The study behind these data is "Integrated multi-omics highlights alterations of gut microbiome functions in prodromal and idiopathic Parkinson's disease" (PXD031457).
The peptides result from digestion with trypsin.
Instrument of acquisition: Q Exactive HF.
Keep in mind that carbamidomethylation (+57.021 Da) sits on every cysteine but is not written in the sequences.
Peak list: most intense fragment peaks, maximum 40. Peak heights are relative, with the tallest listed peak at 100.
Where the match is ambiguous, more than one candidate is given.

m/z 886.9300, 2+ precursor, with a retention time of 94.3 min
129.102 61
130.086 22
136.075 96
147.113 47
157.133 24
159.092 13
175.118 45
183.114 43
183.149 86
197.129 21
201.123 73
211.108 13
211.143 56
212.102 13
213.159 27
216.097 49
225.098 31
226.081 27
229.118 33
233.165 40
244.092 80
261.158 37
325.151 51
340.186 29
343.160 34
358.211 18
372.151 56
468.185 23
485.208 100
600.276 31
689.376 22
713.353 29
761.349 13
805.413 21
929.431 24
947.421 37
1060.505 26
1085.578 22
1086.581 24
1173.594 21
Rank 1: EVNEQIIADYIHSGAN
Confidence: probable
Mods: none
Molecular formula: C76H117N21O28
Mass error: +4.4 ppm
Matched intensity: 50%
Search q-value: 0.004
Measured neutral mass: 1771.845 Da
Specificity: one end was not made by the enzyme
Residues the ladder does not order: E1-V2, E4-Q5, A8-D9, Y10-I11, H12-N16
Matched peaks: 136.075 is imm(Y), 201.123 is a2, 211.108 is b2-H2O, 216.097 is SGA internal, 225.098 is HS internal, 229.118 is b2, 244.092 is y3-NH3, 325.151 is b3-H2O, 343.160 is b3, 372.151 is NEQ internal, 468.185 is y5-NH3, 485.208 is y5, 713.353 is b6, 761.349 is y7, 947.421 is y9, 1060.505 is y10, 1173.594 is y11